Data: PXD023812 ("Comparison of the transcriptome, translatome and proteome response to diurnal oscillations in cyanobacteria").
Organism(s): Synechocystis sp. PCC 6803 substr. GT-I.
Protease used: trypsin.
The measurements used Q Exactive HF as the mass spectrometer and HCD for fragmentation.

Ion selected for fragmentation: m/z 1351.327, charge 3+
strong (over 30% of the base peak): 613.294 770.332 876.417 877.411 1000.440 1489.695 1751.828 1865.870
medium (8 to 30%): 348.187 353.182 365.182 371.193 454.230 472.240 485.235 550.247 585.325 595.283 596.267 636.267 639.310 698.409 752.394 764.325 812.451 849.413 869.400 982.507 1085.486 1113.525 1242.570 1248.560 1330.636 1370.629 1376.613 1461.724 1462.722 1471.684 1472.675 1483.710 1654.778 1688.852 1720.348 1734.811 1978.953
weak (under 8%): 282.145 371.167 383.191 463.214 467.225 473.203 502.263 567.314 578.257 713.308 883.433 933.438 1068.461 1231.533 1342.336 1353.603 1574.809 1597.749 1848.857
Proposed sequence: ELQNQPPDYYQIPTTTALLNPGNLQEIMVGYSDSNK
Confidence: 99%
Mods: none; Elemental formula: C178H275N45O61S; Theoretical neutral mass: 4050.9521 Da
Assigned peaks:
348.19  y3
353.18  b3-H2O
371.17  int QNQ
371.19  b3
463.21  y4
467.23  b4-H2O
472.24  int PTTTA
473.20  int PPDY
485.24  b4
502.26  int YQIP
550.25  y5
585.33  int PTTTAL
595.28  b5-H2O
596.27  b5-NH3
613.29  b5
636.27  int PPDYY
639.31  int PGNLQE
713.31  y6
764.33  int PPDYYQ
770.33  y7
869.40  y8
876.42  y16^2+
933.44  y17^2+
1000.44  y9
1068.46  b9-NH3
1085.49  b9
1113.53  y10
1231.53  b10-NH3
1242.57  y11
1248.56  b10
1353.60  y12-NH3
1370.63  y12
1376.61  b11
1471.68  b12-H2O
1472.68  b12-NH3
1483.71  y13
1489.70  b12
1597.75  y14
1654.78  y15
1720.35  y31^2+
1734.81  y16-NH3
1751.83  y16
1848.86  y17-NH3
1865.87  y17
1978.95  y18